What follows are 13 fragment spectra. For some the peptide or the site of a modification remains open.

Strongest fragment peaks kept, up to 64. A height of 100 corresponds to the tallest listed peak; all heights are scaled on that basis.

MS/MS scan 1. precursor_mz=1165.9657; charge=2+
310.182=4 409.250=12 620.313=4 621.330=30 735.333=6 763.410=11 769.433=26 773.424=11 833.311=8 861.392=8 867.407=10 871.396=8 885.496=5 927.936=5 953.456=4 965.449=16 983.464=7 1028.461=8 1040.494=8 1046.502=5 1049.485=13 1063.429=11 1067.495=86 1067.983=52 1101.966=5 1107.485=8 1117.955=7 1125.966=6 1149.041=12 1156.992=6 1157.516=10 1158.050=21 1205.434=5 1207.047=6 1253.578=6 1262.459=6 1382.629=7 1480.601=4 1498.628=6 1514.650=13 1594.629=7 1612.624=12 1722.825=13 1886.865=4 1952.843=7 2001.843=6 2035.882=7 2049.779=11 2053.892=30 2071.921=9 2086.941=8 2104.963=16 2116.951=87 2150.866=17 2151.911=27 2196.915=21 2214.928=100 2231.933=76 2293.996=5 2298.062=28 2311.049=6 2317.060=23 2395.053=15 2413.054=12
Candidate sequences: {"TEAR(+6)SS(ph)DEENGPPSS(ph)PDLDR(+6)": 0.30, "TEAR(+6)S(ph)SDEENGPPSS(ph)PDLDR(+6)": 0.30, "T(ph)EAR(+6)SSDEENGPPSS(ph)PDLDR(+6)": 0.20}
Fragment assignments (top candidate): y3 409.250 | b6-H3PO4 620.313 | y5 621.330 | b7-H3PO4 735.333 | b7 833.311 | b10 1205.434 | b11 1262.459 | y13-H2O 1480.601 | y13 1498.628 | b15-H3PO4 1612.624

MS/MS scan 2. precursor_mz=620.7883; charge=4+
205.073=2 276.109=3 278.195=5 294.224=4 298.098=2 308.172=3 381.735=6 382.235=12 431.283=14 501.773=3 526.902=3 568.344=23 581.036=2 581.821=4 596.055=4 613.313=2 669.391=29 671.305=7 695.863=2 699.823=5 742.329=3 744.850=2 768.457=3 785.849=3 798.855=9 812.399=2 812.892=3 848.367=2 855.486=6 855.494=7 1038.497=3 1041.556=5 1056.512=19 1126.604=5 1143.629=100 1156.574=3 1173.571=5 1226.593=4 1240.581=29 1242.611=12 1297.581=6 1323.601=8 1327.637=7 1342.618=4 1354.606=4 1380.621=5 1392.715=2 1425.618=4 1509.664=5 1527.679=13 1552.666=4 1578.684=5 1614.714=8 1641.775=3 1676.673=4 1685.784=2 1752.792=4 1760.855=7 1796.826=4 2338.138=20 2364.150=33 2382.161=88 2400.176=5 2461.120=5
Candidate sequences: {"ER(+6)R(+6)EEQTDTS(ph)DGESVTHHIR(+6)": 0.90, "ER(+6)R(+6)EEQTDT(ph)SDGESVTHHIR(+6)": 0.05}
Error: +0.7 ppm | Organism: Homo sapiens | Order taken from the database: E1-D8, T9-S10, G12-E13, I19-R20
Fragment assignments (top candidate): y2 294.224 | y3 431.283 | y4 568.344 | y11-H3PO4²⁺ 613.313 | y5 669.391 | b11-H3PO4²⁺ 671.305 | b12-H3PO4²⁺ 699.823 | y6 768.457 | y7 855.486 | b8-H2O 1038.497 | y9 1041.556 | b8 1056.512 | y10 1156.574 | b10-H3PO4 1226.593 | b13-H3PO4 1527.679 | b14-H3PO4 1614.714

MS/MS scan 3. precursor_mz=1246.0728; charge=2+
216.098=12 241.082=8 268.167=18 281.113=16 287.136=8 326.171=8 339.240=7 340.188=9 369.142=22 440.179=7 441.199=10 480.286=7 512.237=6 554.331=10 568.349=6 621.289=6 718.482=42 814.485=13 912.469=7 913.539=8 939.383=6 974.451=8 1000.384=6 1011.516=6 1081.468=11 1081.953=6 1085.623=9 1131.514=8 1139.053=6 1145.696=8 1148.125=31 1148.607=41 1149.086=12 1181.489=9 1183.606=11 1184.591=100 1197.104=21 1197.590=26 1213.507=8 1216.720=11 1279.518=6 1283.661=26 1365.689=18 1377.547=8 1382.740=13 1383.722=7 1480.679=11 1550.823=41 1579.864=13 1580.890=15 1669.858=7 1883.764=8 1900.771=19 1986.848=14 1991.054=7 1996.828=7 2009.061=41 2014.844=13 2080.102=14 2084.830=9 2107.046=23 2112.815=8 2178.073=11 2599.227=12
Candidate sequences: {"SQAPLESSLDS(ph)LGDVFLDS(ph)GR(+6)K(+4)": 0.90}
Error: -0.6 ppm | Organism: Homo sapiens | Order taken from the database: S1-Q2, P4-D14, F16-K22
Fragment assignments: b2 216.098 | b3 287.136 | y5-H3PO4 554.331 | y7-H3PO4 814.485 | y7 912.469 | y8-H3PO4 913.539 | y8 1011.516 | p-H3PO4²⁺ 1197.104 | y12-H3PO4 1365.689 | y13-H3PO4 1480.679 | y19-H3PO4 2107.046 | y20-H3PO4 2178.073

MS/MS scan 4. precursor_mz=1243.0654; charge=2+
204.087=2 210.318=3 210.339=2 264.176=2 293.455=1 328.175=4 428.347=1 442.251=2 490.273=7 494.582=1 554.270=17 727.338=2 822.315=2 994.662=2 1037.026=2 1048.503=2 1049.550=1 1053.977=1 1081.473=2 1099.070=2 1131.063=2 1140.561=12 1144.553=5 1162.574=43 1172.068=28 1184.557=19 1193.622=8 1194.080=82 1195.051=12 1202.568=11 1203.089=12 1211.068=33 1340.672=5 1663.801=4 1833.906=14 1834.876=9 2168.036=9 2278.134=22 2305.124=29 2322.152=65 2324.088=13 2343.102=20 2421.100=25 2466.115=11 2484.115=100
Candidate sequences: {"ANEAGGQVGPEAPR(+6)PPETS(ph)PEM(ox)R(+6)": 0.85}
Error: +0.8 ppm | Organism: Homo sapiens | Order taken from the database: A1-V8, G9-R14, P15-E17, T18-S19, P20-E21, M22-R23
Fragment assignments: y2-CH4SO 264.176 | y2 328.175 | y4-CH4SO 490.273 | y4 554.270 | b8 727.338 | y6 822.315 | y20-H3PO4²⁺ 1037.026 | y9-CH4SO 1081.473 | p-H3PO4²⁺ 1194.080 | p-CH4SO²⁺ 1211.068 | b14 1340.672 | b17 1663.801 | b19-H3PO4 1833.906

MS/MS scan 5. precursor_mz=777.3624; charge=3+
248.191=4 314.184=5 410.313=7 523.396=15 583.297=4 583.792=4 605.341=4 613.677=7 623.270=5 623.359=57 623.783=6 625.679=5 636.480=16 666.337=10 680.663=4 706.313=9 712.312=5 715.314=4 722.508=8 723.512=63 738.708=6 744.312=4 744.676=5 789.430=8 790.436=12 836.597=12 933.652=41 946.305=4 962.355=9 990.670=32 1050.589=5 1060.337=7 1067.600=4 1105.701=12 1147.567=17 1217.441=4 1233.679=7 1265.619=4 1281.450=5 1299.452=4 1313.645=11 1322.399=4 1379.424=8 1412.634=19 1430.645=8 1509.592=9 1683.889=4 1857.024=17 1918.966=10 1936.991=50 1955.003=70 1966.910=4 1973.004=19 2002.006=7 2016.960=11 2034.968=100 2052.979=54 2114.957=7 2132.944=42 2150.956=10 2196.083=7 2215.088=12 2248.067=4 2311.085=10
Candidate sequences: {"ETADS(ph)HENNM(ox)DGPISLIR(+6)PK(+4)": 0.70, "ET(ph)ADSHENNM(ox)DGPISLIR(+6)PK(+4)": 0.30}
Organism: Homo sapiens
Fragment assignments (top candidate): y2 248.191 | y3 410.313 | y4 523.396 | y5 636.480 | y6 723.512 | y7 836.597 | y8 933.652 | y9 990.670 | b9-H2O 1060.337 | y10 1105.701 | b12-H3PO4 1299.452 | b11-H2O 1322.399 | b12-H2O 1379.424 | b14-H3PO4 1509.592 | y18-H3PO4 2002.006

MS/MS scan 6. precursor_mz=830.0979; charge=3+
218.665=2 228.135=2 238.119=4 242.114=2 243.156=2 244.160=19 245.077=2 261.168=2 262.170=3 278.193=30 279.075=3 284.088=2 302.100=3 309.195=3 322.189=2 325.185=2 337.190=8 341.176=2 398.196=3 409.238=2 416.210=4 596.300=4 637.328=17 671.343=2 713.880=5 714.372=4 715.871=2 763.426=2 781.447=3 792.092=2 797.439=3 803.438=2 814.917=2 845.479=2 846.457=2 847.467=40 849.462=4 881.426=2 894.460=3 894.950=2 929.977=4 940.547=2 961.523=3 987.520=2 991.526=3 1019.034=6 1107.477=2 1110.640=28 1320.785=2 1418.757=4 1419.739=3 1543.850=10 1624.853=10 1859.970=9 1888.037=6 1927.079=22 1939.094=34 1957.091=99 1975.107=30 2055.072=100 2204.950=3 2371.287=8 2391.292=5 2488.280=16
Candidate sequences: {"GDEK(+4)PVASVR(+6)PVQST(ph)PIPMMPR(+6)": 0.55, "GDEK(+4)PVASVR(+6)PVQS(ph)TPIPMMPR(+6)": 0.30}
Organism: Homo sapiens
Fragment assignments (top candidate): int. VQ 228.135 | int. EK(+4)-H2O 244.160 | int. DE 245.077 | y2-NH3 261.168 | int. EK(+4) 262.170 | y2 278.193 | int. T(ph)P 279.075 | b3-H2O 284.088 | b3 302.100 | int. PVQ 325.185 | y3 409.238 | b4-H2O 416.210 | y5 637.328 | p-H3PO4³⁺ 797.439 | y15-H3PO4²⁺ 845.479 | y7 847.467 | y15²⁺ 894.460 | y16²⁺ 929.977 | y18-H2O²⁺ 1019.034 | b15-H3PO4 1543.850 | y18-H3PO4 1957.091 | y18 2055.072 | p 2488.280

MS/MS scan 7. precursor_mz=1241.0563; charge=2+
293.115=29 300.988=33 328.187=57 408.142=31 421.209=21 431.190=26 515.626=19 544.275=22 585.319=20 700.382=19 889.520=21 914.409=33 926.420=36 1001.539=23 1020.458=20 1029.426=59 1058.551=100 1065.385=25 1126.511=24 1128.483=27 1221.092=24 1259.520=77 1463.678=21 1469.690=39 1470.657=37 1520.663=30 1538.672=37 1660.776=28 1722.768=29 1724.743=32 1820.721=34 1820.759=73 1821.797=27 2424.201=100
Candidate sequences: {"VDLVSFPSS(ph)PIMVDNDSSGTSDK(+4)": 0.75, "VDLVSFPS(ph)SPIMVDNDSSGTSDK(+4)": 0.10}
Organism: Homo sapiens
Fragment assignments (top candidate): b3 328.187 | y9 914.409 | y10 1029.426 | y11 1128.483 | y12 1259.520 | y14 1469.690 | y15-H3PO4 1538.672 | y17-H3PO4 1722.768 | y17 1820.759

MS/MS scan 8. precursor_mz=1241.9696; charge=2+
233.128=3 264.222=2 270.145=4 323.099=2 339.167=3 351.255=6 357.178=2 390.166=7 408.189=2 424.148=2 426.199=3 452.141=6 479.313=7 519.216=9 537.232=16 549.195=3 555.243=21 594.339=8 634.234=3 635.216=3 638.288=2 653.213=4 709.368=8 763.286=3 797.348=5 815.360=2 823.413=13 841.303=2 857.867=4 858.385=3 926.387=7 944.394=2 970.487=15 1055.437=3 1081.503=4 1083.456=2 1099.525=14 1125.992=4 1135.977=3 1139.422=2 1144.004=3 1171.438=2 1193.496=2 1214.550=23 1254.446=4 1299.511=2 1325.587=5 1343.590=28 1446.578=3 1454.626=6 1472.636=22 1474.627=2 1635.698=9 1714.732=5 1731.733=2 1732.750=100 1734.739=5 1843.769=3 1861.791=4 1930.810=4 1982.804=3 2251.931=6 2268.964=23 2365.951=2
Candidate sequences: {"LS(ph)SSS(ph)EPYEEDEFNDDQSIK(+4)": 0.40, "LSS(ph)SS(ph)EPYEEDEFNDDQSIK(+4)": 0.40, "LSSS(ph)S(ph)EPYEEDEFNDDQSIK(+4)": 0.15}
Organism: Homo sapiens
Fragment assignments (top candidate): y2 264.222 | b3-H3PO4 270.145 | y3 351.255 | b4-H3PO4 357.178 | int. EPY 390.166 | y4 479.313 | y5 594.339 | int. PYEED 634.234 | b6-H3PO4 653.213 | y6 709.368 | y7 823.413 | y14-H2O²⁺ 857.867 | y8 970.487 | y9-H2O 1081.503 | y9 1099.525 | y10 1214.550 | y11-H2O 1325.587 | y11 1343.590 | y12-H2O 1454.626 | y12 1472.636 | y13 1635.698 | y14-H2O 1714.732 | y14 1732.750 | y15-H2O 1843.769 | y15 1861.791 | y16-H3PO4 1930.810

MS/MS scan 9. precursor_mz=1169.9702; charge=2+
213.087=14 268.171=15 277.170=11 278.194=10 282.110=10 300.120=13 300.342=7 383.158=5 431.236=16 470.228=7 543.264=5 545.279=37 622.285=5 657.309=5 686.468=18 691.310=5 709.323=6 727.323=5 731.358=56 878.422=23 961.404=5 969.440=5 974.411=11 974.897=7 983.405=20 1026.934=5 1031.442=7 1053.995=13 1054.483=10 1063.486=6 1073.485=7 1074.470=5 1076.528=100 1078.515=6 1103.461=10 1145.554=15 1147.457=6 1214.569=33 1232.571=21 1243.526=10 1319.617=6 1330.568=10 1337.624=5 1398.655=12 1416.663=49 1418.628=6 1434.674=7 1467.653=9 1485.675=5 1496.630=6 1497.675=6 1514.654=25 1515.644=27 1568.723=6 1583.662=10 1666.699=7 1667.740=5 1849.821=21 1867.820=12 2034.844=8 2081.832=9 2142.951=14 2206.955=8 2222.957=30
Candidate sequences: {"LGSPDSTS(ph)PSSS(ph)PTFWNYSR(+6)": 0.95}
Error: -1.2 ppm | Organism: Homo sapiens | Order taken from the database: L1-D5, S6-S8, P9-S10, P13-T14, S19-R20
Fragment assignments: int. PD 213.087 | y2 268.171 | int. SPD-H2O 282.110 | int. SPD 300.120 | y3 431.236 | b5 470.228 | y4 545.279 | b8-H3PO4 727.323 | y5 731.358 | y6 878.422 | y8 1076.528 | y9-H3PO4 1145.554 | y10-H3PO4 1232.571 | y9 1243.526 | y11-H3PO4 1319.617 | y10 1330.568 | y12-H3PO4 1416.663 | y12-H2O 1496.630 | y12 1514.654 | y12 13C 1515.644 | y13-H3PO4 1583.662

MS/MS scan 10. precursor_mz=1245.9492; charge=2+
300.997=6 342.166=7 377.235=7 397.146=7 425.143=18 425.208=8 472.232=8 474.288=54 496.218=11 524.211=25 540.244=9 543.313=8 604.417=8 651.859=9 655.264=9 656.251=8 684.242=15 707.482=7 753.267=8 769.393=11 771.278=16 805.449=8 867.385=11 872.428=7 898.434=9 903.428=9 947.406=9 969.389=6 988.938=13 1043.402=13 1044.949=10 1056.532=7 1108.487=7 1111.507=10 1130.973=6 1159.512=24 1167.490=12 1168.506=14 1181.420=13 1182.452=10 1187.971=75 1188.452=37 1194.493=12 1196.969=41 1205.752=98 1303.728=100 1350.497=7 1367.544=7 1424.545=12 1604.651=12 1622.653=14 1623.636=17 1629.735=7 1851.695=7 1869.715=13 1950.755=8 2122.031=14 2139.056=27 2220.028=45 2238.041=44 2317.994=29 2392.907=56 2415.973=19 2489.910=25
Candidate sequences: {"DGDHVC(cam)SPTGPASS(ph)SGEDDDEDR(+6)": 0.75, "DGDHVC(cam)SPTGPAS(ph)SSGEDDDEDR(+6)": 0.20}
Organism: Homo sapiens
Fragment assignments (top candidate): b4 425.143 | y3 425.208 | a5 496.218 | b5 524.211 | y4 540.244 | y5 655.264 | a6 656.251 | b6 684.242 | b7-H2O 753.267 | b7 771.278 | b9 969.389 | y9 1043.402 | y22²⁺ 1188.452 | b12 1194.493 | p-H3PO4²⁺ 1196.969 | y13-H3PO4 1367.544 | y14-H3PO4 1424.545 | y16-H3PO4 1622.653 | b17-H3PO4 1623.636 | y18-H3PO4 1869.715

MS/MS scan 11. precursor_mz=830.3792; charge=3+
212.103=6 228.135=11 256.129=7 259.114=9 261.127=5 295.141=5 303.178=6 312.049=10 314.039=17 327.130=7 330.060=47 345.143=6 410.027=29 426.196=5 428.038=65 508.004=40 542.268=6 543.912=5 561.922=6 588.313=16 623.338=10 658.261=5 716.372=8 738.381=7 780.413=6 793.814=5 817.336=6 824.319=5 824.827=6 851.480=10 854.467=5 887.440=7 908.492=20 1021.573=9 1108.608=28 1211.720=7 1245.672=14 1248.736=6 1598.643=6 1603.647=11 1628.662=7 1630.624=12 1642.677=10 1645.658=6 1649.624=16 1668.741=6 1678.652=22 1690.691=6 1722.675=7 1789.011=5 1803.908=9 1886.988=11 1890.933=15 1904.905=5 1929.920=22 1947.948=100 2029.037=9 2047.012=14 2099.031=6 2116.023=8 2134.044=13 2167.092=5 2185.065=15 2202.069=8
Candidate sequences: {"TSS(ph)SVGSDENSLHSLGLNLNTDR(+6)": 0.25, "TS(ph)SSVGSDENSLHSLGLNLNTDR(+6)": 0.25, "T(ph)SSSVGSDENSLHSLGLNLNTDR(+6)": 0.20, "TSSS(ph)VGSDENSLHSLGLNLNTDR(+6)": 0.15}
Organism: Homo sapiens
Fragment assignments (top candidate): y4²⁺ 256.129 | b4-H3PO4 345.143 | y11²⁺ 623.338 | y6 738.381 | y14²⁺ 780.413 | y7 851.480 | y8 908.492 | y9 1021.573 | y10 1108.608 | y11 1245.672 | y16 1803.908 | y17 1890.933 | y18-H2O 1929.920 | y18 1947.948 | y19-H2O 2029.037 | y19 2047.012 | y20-H2O 2116.023 | y20 2134.044

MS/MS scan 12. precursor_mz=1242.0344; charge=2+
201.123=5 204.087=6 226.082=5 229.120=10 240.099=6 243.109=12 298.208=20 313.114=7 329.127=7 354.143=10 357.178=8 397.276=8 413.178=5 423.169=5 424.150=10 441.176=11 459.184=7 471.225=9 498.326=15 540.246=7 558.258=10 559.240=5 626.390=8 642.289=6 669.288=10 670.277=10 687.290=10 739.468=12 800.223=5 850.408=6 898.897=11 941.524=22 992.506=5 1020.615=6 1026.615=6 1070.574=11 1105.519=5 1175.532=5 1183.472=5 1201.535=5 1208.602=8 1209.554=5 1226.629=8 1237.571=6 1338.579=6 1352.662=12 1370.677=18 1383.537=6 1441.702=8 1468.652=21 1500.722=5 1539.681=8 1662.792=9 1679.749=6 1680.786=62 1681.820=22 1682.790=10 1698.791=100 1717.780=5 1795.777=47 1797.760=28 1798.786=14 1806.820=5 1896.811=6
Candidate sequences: {"VEQNSEPC(cam)AGSSS(ph)ESDLQTVFK(+4)": 0.80, "VEQNSEPC(cam)AGSS(ph)SESDLQTVFK(+4)": 0.15}
Organism: Homo sapiens
Fragment assignments (top candidate): a2 201.123 | b2 229.120 | int. QN 243.109 | y2 298.208 | int. PC(cam)A 329.127 | b3 357.178 | y3 397.276 | int. EQNS 459.184 | b4 471.225 | y4 498.326 | b5-H2O 540.246 | b5 558.258 | y5 626.390 | b6-H2O 669.288 | b6-NH3 670.277 | b6 687.290 | y6 739.468 | y16²⁺ 898.897 | y8 941.524 | y9 1070.574 | y11-H3PO4 1226.629 | y10 1237.571 | y13-H3PO4 1370.677 | y14-H3PO4 1441.702 | y13 1468.652 | y14 1539.681 | y16-H3PO4 1698.791

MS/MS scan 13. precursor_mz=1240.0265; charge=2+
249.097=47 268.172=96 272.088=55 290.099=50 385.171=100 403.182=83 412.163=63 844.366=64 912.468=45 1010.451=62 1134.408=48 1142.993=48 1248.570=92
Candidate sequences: {"DSSIIDPGTEQDLPS(ph)PENSS(ph)VK(+4)": 0.30, "DSSIIDPGTEQDLPS(ph)PENS(ph)SVK(+4)": 0.25}
Fragment assignments (top candidate): b3-H2O 272.088 | b3 290.099 | b4-H2O 385.171 | b4 403.182 | y7 844.366 | y9-H3PO4 1010.451

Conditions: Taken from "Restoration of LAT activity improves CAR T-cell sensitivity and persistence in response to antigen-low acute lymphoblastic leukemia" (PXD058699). The biological material was derived from Homo sapiens. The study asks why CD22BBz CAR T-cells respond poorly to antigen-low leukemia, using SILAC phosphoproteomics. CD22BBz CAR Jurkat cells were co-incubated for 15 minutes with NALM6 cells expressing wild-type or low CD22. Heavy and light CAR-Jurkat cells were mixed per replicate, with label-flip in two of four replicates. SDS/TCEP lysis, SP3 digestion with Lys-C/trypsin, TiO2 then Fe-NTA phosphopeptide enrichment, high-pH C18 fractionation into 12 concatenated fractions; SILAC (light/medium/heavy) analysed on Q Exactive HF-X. Digestion enzyme: trypsin. Analysis was carried out on Q Exactive HF-X. Where isotope peaks gave a fragment's charge, it was converted to its singly charged m/z.